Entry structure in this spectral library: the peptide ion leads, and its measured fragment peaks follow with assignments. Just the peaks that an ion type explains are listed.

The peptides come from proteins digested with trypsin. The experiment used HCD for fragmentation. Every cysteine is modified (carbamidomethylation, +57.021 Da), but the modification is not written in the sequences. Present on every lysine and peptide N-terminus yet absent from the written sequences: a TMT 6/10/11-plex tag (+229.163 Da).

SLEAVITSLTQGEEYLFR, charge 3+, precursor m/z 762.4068
120.080(4) = Imm-F
175.117(15) = y1
187.070(4) = int(GE)
197.127(7) = int(IT-18)
215.137(4) = int(IT)
230.112(3) = int(TQ)
230.169(4) = cleaved tag
305.159(5) = y2-17
316.112(4) = int(GEE)
317.200(4) = b1
322.185(7) = y2
430.283(5) = b2
435.268(5) = y3
559.324(27) = b3
598.330(11) = y4
602.366(5) = a4
630.360(83) = b4
701.434(11) = a5
727.371(10) = y5
729.428(100) = b5
842.511(19) = b6
856.413(5) = y6
913.433(28) = y7
925.547(5) = b7-18
943.557(5) = b7
1012.578(8) = b8-18
1023.482(5) = y8-18
1024.468(8) = y8-17
1041.491(11) = y8
1142.538(21) = y9
1255.621(4) = y10
1342.652(5) = y11
1443.698(4) = y12
Confidence: confident

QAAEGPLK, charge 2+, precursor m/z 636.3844
155.080(6) = int(GP)
230.169(100) = cleaved tag
330.232(39) = a1
358.226(63) = b1
376.273(41) = y1
401.268(11) = a2
429.263(44) = b2
472.306(10) = a3
489.357(6) = y2
500.300(32) = b3
586.407(26) = y3
601.346(14) = a4
627.382(3) = precursor-18(2+)
629.341(38) = b4
643.429(58) = y4
686.361(31) = b5
754.459(7) = y5-18
772.471(18) = y5
783.414(7) = b6
843.506(18) = y6
868.504(9) = a7
896.495(11) = b7
914.546(25) = y7
Confidence: confident